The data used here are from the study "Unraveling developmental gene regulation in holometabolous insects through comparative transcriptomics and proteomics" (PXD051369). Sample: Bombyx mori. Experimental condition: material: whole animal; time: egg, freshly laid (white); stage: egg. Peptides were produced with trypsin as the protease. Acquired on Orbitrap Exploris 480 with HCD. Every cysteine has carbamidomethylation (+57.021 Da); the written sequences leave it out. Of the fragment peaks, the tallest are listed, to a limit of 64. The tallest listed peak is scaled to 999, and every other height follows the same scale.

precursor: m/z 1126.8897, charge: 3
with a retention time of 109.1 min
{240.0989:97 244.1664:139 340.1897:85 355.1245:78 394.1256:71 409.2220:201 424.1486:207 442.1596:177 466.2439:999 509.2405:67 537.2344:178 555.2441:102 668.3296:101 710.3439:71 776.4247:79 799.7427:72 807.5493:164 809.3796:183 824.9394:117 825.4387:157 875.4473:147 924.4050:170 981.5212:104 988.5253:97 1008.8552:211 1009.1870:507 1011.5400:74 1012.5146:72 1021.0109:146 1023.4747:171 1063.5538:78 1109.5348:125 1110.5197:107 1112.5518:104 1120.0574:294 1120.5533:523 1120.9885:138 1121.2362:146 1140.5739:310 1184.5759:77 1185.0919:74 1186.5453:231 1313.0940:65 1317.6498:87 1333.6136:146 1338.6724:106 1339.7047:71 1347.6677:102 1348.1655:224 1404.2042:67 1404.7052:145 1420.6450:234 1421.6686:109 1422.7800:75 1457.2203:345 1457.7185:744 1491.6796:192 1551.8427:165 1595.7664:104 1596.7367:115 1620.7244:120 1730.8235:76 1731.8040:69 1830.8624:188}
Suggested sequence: [Gln->pyro-Glu]-QQDSIIANESLRPGRPTNYDELFGIDGSFR [fairly high]
Mods: cyclisation to pyroglutamate on the N-terminus
Calculated mass: 3377.6276 Da
Mass error: +5.8 ppm
Share of listed intensity explained: 60%
Backbone bonds with an ion: 11 of 29
Source protein: Cellular retinaldehyde-binding protein (732889, Q1HQ95)
Position in protein: 278-307
Fragment annotation:
y4 466.2439
b26^2 iso1 1457.7185
b20^2 iso1 1120.5533
y27^3 iso1 1009.1870
b26^2 1457.2203
y10 1140.5739
b20^2 1120.0574
y24-17^2 iso1 1348.1655
y27^3 1008.8552
b4-18 424.1486
y3 409.2220
b5-18 537.2344
b4 442.1596
b15^2 iso1 825.4387
y18^2 1021.0109
precursor-17^3 1121.2362
y25-17^2 iso1 1404.7052
b15^2 824.9394
b12 1338.6724
b5 555.2441
y24-17^2 1347.6677
b6 668.3296
b2 240.0989
b3 355.1245
b21^2 1184.5759
y15 1730.8235
y9 1011.5400
y25-17^2 1404.2042